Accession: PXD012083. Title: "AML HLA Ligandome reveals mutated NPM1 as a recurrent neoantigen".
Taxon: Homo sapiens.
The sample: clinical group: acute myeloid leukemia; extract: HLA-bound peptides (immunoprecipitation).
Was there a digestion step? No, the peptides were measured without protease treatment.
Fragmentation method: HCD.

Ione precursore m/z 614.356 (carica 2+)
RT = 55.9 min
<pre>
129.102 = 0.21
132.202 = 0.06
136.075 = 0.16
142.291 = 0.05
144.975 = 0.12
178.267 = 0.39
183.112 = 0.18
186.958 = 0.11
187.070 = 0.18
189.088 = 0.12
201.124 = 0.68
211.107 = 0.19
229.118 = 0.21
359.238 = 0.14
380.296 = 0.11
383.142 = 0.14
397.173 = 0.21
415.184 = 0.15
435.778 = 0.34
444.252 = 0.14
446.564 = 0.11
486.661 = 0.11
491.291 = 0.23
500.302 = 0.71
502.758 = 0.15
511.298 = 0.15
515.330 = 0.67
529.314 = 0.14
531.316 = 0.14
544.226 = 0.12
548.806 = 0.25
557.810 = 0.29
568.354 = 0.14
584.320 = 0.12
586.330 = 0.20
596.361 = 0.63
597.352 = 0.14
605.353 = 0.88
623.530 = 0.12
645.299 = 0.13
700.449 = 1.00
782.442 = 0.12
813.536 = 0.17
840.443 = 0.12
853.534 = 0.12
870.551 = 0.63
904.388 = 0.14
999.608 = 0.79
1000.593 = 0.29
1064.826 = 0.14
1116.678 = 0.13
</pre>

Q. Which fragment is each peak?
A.
y(3)+	359.238
y(5)+	515.330
y(7)+	700.449
y(8)+	813.536
y(9)+	870.551
y(9)++	435.778
y(10)+	999.608
y(10)++	500.302
b(2)+	229.118
b(4)+	415.184
b(11)++	548.806
y(9)-NH3+	853.534
y(10)-H2O++	491.291
b(2)-H2O+	211.107
b(4)-H2O+	397.173
a(2)+	201.124
prec-H2O++	605.353
internal-EG	187.070

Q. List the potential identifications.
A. EVEGLGKGVARL (99%)

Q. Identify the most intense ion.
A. m/z 700.449 corresponds to y(7)+, i.e. the last 7 residues (GKGVARL), charge 1+.

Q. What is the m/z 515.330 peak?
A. The identity of the m/z 515.330 peak is y(5)+: the last 5 residues (GVARL), charge 1+.

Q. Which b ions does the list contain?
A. b2, b4 and b11.

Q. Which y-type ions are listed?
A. y3, y5, y7, y8, y9 and y10.